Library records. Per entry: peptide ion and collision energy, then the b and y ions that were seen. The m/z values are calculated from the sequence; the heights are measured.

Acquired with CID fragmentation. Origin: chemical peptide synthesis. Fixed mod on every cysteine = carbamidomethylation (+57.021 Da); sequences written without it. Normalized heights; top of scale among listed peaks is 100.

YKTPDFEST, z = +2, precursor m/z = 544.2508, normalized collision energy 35
#1 "796.336","100" [y(7)]
#2 "292.166","63" [b(2)]
#3 "881.404","62" [b(7)]
#4 "695.288","44" [y(6)]
#5 "484.722","41" [b(8)++]
#6 "968.436","36" [b(8)]
#7 "393.213","32" [b(3)]
#8 "752.361","21" [b(6)]
#9 "207.098","17" [y(2)]
#10 "605.293","10" [b(5)]
#11 "483.209","7" [y(4)]
#12 "441.206","6" [b(7)++]
#13 "336.140","6" [y(3)]
#14 "924.431","6" [y(8)]
#15 "490.266","3" [b(4)]
#16 "598.235","2" [y(5)]
#17 "462.719","1" [y(8)++]
#18 "376.684","1" [b(6)++]
#19 "303.150","1" [b(5)++]

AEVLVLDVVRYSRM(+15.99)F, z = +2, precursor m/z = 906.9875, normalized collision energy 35
#1 "875.419","100" [y(6)]
#2 "750.930","3" [b(13)++]
#3 "537.282","3" [y(8)++]
#4 "806.948","3" [y(13)++]
#5 "824.448","2" [b(14)++]
#6 "839.487","2" [b(8)]
#7 "1073.556","1" [y(8)]
#8 "740.419","1" [b(7)]
#9 "625.392","1" [b(6)]
#10 "512.308","1" [b(5)]
#11 "1094.657","1" [b(10)]
#12 "719.318","1" [y(5)]
#13 "413.239","1" [b(4)]
#14 "871.469","1" [y(14)++]
#15 "300.155","1" [b(3)]
#16 "629.364","1" [b(11)++]
#17 "469.223","1" [y(3)]
#18 "651.337","1" [y(10)++]
#19 "1257.720","1" [b(11)]
#20 "1344.752","1" [b(12)]
#21 "556.255","1" [y(4)]
#22 "938.556","1" [b(9)]
#23 "1188.583","1" [y(9)]
#24 "594.795","1" [y(9)++]
#25 "757.413","1" [y(12)++]
#26 "313.122","1" [y(2)]
#27 "487.747","1" [y(7)++]
#28 "700.871","1" [y(11)++]
#29 "974.488","1" [y(7)]
#30 "1500.853","1" [b(13)]
#31 "1301.667","1" [y(10)]
#32 "547.832","1" [b(10)++]
#33 "1513.820","1" [y(12)]
#34 "1400.735","1" [y(11)]

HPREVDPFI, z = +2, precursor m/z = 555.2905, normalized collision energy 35
#1 "734.358","100" [b(6)]
#2 "489.743","80" [b(8)++]
#3 "376.223","57" [y(3)]
#4 "972.515","21" [y(8)]
#5 "416.209","21" [b(7)++]
#6 "367.683","10" [b(6)++]
#7 "486.761","9" [y(8)++]
#8 "279.170","8" [y(2)]
#9 "619.331","7" [b(5)]
#10 "491.250","7" [y(4)]
#11 "831.411","5" [b(7)]
#12 "875.462","5" [y(7)]
#13 "978.479","5" [b(8)]
#14 "235.119","5" [b(2)]
#15 "520.263","2" [b(4)]
#16 "391.220","1" [b(3)]
#17 "719.361","1" [y(6)]
#18 "438.235","1" [y(7)++]
#19 "590.318","1" [y(5)]
#20 "310.169","1" [b(5)++]

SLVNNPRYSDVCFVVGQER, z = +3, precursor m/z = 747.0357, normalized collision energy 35
#1 "826.398","100" [b(14)++]
#2 "875.933","97" [b(15)++]
#3 "489.242","94" [y(4)]
#4 "588.310","70" [y(5)]
#5 "970.458","55" [y(16)++]
#6 "1019.992","54" [y(17)++]
#7 "776.864","47" [b(13)++]
#8 "856.415","38" [y(14)++]
#9 "687.378","38" [y(6)]
#10 "703.330","35" [b(12)++]
#11 "834.447","32" [y(7)]
#12 "968.473","20" [b(17)++]
#13 "904.443","20" [b(16)++]
#14 "994.477","19" [y(8)]
#15 "623.315","18" [b(11)++]
#16 "913.436","15" [y(15)++]
#17 "497.742","14" [y(8)++]
#18 "432.220","13" [y(3)]
#19 "1245.622","9" [b(11)]
#20 "573.781","9" [b(10)++]
#21 "1032.994","7" [b(18)++]
#22 "528.278","6" [b(5)]
#23 "304.162","5" [y(2)]
#24 "1146.554","5" [b(10)]
#25 "547.277","4" [y(9)++]
#26 "300.192","3" [b(3)]
#27 "781.432","3" [b(7)]
#28 "944.495","3" [b(8)]
#29 "1031.527","3" [b(9)]
#30 "414.235","2" [b(4)]
#31 "417.727","2" [y(7)++]
#32 "648.306","2" [y(11)++]
#33 "1405.653","2" [b(12)]
#34 "1093.546","2" [y(9)]
#35 "516.267","1" [b(9)++]
#36 "625.330","1" [b(6)]
#37 "1552.721","1" [b(13)]
#38 "1208.573","1" [y(10)]
#39 "344.193","1" [y(6)++]
#40 "807.888","1" [y(13)++]
#41 "1295.605","1" [y(11)]
#42 "1076.534","1" [y(18)++]
#43 "294.659","1" [y(5)++]
#44 "1651.790","1" [b(14)]
#45 "1458.668","1" [y(12)]
#46 "245.124","1" [y(4)++]
#47 "391.219","1" [b(7)++]